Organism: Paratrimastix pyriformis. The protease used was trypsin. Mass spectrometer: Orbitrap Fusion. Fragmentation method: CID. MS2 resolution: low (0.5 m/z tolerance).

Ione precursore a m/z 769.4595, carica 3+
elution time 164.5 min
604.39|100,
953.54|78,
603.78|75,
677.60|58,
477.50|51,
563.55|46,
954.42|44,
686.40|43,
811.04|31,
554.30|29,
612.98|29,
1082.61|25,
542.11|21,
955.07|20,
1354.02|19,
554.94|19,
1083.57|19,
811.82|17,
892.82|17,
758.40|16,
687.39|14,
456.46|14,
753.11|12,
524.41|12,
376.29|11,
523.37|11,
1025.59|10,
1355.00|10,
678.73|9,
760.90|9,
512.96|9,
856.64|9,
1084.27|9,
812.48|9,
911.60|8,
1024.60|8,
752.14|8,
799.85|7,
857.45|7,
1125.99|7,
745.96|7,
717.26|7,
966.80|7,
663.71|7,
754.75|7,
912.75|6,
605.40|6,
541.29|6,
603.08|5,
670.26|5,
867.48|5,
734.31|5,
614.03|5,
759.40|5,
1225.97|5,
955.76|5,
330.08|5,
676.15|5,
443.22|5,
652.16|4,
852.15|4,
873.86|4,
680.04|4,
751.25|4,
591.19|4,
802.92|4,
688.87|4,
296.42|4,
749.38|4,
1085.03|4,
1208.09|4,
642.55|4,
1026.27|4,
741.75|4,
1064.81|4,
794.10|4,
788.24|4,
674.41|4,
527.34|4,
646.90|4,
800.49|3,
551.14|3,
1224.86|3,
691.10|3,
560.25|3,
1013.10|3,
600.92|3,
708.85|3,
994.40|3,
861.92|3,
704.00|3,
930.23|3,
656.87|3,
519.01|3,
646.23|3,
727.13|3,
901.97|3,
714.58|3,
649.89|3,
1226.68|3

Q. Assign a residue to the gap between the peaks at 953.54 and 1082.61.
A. Taking the difference yields 129.07, in agreement with glutamate (E), residue mass 129.04.

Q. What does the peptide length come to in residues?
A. Residue count: 17.

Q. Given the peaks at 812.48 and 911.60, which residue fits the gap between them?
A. The gap equals 99.12 and corresponds to valine (V), which has a residue mass of 99.07.

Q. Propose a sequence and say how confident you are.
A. (+229.16)-ILAPGMVLTVEPGIYFK(+229.16) (prob. 0.99)

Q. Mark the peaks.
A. 376.29 (y1) | 456.46 (b2 or b7++) | 477.50 (y6++) | 512.96 (b8++) | 523.37 (y2) | 527.34 (b3) | 542.11 (y7++) | 554.30 (b9-H2O++) | 563.55 (b9++) | 603.78 (b10-H2O++) | 612.98 (b10++) | 677.60 (b11++) | 686.40 (y3) | 687.39 (y3 iso1) | 811.04 (b14++) | 812.48 (b6) | 856.64 (y5) | 892.82 (b15++) | 911.60 (b7) | 953.54 (y6) | 954.42 (y6 iso1) | 1024.60 (b8) | 1082.61 (y7) | 1083.57 (y7 iso1) | 1224.86 (b10)

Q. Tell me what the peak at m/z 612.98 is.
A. m/z 612.98, ion b10++, the first 10 residues (ILAPGMVLTV), charge 2+.

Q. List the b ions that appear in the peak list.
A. b3, b6, b7, b8, b9, b10, b11, b14 and b15.

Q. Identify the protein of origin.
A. Xaa-Pro dipeptidase (PAPYR_15, A0ABQ8V168), residues 405 to 421.